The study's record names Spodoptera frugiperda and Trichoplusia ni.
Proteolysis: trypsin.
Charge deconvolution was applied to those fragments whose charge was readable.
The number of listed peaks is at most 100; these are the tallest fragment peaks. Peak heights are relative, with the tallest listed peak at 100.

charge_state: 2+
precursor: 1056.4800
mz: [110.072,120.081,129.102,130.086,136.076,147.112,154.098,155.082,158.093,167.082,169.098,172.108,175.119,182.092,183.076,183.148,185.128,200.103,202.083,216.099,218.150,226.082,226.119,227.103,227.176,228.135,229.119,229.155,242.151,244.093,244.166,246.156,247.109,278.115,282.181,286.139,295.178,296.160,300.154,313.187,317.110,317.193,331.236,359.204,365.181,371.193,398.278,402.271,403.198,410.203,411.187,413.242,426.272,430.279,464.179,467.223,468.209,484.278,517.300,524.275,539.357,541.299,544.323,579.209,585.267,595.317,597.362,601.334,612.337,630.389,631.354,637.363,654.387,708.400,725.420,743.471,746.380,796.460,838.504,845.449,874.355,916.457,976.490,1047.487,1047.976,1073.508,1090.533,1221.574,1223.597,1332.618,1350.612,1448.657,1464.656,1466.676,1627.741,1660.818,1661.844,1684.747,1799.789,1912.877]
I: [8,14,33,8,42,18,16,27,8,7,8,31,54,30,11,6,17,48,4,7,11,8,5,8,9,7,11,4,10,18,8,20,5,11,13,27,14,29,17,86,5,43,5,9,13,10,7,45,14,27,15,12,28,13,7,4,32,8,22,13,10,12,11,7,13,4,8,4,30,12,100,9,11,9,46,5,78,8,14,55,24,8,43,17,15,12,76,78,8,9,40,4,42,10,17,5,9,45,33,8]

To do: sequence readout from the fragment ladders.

Precursor m/z 1056.4800 at 2+ works out to 2110.945 Da neutral mass.

Start at 19.018 (water plus a proton) and follow the y series from the C-terminus:
y1 175.119: +156.101 = R
y2 246.156: +71.037 = A
y3 317.193: +71.037 = A
y4 430.279: +113.086 = L/I
y5 544.323: +114.044 = N
y6 631.354: +87.031 = S
y7 746.380: +115.026 = D
y8 845.449: +99.069 = V
y9 976.490: +131.041 = M
y10 1090.533: +114.043 = N
y11 1221.574: +131.041 = M
y12 1350.612: +129.038 = E
y13 1464.656: +114.044 = N
y15 1684.747: +220.091 = a gap consistent with G + Y
Subtract the last y ion from the whole peptide (MH+): 427.21 = a stretch that the mass alone does not identify

Series: b; read from: N-terminus; start: a proton (1.007):
b2 200.103: +199.096 = a gap consistent with A + Q
b3 313.187: +113.084 = L/I

Between the cleavages of b 313.187 and y 1684.747, by the precursor mass: 115.03 = D

These singly charged ions give only part of the sequence: [199.096]LD[220.091]NEMNMVDSNLAAR. L = Leu or Ile.

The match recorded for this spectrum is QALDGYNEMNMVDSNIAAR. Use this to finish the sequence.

199.096 = QA (calculated 199.096)
220.091 = GY (calculated 220.085)
Calculated mass 2110.941 Da; observed 2110.945 Da.

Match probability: 99%
Annotation: 631.35 (y6), 313.19 (b3), 746.38 (y7), 1221.57 (y11), 1090.53 (y10), 845.45 (y8), 175.12 (y1), 200.10 (b2), 1684.75 (y15), 317.19 (y3), 976.49 (y9), 136.08 (imm(Y)), 1464.66 (y13), 1350.61 (y12), 468.21 (b5-NH3), 172.11 (a2), 182.09 (b2-H2O), 296.16 (b3-NH3), 410.20 (b4-H2O), 286.14 (LDG internal), 874.36 (b8-NH3), 246.16 (y2), 244.09 (NE internal), 300.15 (ALD internal), 185.13 (AL internal), 1047.98 (parent-NH3(2+)), 411.19 (b4-NH3), 295.18 (b3-H2O), 430.28 (y4), 1073.51 (y10-NH3), 183.08 (b2-NH3), 278.12 (YN internal), 229.12 (LD internal), 544.32 (y5), 158.09 (y1-NH3), 226.08 (NE-H2O internal), 216.10 (NE-CO internal), 464.18 (GYNE internal), 228.14 (NI internal), 317.11 (DSN internal), 467.22 (b5-H2O), 202.08 (SN internal)